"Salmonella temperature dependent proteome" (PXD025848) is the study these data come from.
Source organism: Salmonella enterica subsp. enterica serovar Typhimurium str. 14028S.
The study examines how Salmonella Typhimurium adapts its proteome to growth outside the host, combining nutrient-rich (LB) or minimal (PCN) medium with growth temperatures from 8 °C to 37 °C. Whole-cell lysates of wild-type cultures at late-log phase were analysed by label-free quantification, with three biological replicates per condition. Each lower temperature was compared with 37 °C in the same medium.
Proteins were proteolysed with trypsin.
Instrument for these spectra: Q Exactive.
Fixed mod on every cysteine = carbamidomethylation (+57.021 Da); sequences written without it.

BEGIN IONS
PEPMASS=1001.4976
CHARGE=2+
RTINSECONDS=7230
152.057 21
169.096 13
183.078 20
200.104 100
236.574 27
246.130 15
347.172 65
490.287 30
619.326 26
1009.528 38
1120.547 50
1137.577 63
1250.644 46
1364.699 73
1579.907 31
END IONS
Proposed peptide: AQFYQNLQNYLETELK, almost certain, 99%
Molecular formula: C91H136N22O29; Calculated mass: 2000.9844 Da; Error: -1.9 ppm; Explained intensity: 83%; Backbone bonds with an ion: 8 of 15; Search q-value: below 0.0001
Ion assignments:
mz,ion
183.078,b2-NH3+
200.104,b2+
347.172,b3+
490.287,y4+
619.326,y5+
1009.528,y8+
1120.547,y9-NH3+
1137.577,y9+
1250.644,y10+
1364.699,y11+